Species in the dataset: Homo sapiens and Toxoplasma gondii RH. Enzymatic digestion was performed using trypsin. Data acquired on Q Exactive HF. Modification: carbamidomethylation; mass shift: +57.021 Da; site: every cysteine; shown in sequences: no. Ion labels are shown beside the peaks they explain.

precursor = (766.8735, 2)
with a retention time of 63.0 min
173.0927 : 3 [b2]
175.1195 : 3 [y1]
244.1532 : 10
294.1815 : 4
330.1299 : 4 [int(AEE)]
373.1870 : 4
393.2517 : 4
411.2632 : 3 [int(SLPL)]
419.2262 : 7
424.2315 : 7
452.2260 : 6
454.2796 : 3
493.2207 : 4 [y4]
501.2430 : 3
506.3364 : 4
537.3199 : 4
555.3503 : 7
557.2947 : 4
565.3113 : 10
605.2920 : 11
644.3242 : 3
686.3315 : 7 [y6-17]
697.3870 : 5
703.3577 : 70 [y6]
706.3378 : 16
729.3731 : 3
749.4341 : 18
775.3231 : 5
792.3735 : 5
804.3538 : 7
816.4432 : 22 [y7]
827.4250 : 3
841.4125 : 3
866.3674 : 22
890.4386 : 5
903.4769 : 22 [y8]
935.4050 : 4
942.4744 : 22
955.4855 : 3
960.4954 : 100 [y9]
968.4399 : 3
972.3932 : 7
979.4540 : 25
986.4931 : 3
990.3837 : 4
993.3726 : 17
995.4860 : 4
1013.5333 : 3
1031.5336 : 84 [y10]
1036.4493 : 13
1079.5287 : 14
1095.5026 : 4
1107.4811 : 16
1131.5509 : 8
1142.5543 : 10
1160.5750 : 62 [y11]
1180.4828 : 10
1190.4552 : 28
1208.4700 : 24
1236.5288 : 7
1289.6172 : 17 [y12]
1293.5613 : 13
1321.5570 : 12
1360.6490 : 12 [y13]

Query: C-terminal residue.
Arginine [R].

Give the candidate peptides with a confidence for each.
TAAEEAGSLPLCASR
Match probability: 99%
Next best: -

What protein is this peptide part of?
Acetyltransferase domain-containing protein (BN1205_106760, A0A0F7V612, Toxoplasma gondii), residues 140 to 154.

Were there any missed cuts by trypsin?
No missed sites.

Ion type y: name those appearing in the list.
y1, y4, y6, y7, y8, y9, y10, y11, y12 and y13.